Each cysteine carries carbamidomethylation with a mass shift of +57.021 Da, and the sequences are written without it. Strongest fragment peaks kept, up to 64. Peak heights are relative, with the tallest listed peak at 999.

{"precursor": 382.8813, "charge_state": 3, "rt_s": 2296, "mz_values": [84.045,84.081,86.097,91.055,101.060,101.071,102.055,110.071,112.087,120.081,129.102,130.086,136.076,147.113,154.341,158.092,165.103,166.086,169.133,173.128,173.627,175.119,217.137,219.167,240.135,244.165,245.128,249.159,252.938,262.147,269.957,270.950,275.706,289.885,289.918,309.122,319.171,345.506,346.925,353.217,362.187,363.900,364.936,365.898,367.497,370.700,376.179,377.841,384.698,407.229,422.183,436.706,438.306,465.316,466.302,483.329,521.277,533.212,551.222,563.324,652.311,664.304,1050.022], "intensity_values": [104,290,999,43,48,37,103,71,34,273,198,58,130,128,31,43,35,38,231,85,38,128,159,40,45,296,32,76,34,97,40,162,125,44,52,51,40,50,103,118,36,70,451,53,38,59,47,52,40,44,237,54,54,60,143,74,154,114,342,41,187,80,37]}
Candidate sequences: {"QKLLIECSR": "99%"}
Mods: only the fixed ones; Monoisotopic mass: 1145.6227 Da; Precursor mass error: -0.5 ppm; Intensity explained: 47%; Bonds covered: 5 of 8; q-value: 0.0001; Protein match: Spore coat protein (Insoluble fraction) (BATR1942_03525, A0ABM5LV10); Position in protein: 128-136; Residues whose order the peaks leave open: Q1-L4
Fragment annotation:
- 84.05: imm. E-H2O
- 84.08: imm. K-NH3
- 86.10: imm. L/I
- 101.07: a1
- 102.06: imm. E
- 112.09: imm. R-NH3
- 120.08: b2-H2O++
- 158.09: y1-NH3
- 175.12: y1
- 240.14: b2-NH3
- 245.13: y2-NH3
- 262.15: y2
- 353.22: b3-NH3
- 422.18: y3
- 465.32: b4-H2O
- 466.30: b4-NH3
- 483.33: b4
- 533.21: y4-H2O
- 551.22: y4
- 664.30: y5

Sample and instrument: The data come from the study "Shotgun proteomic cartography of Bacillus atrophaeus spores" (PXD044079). organism=Bacillus atrophaeus ATCC 9372. The sample: strain: ATCC 9372; material: spores; extract: SDS-PAGE single band, trypsin digest. Digested with trypsin. The spectra were recorded on Q Exactive HF.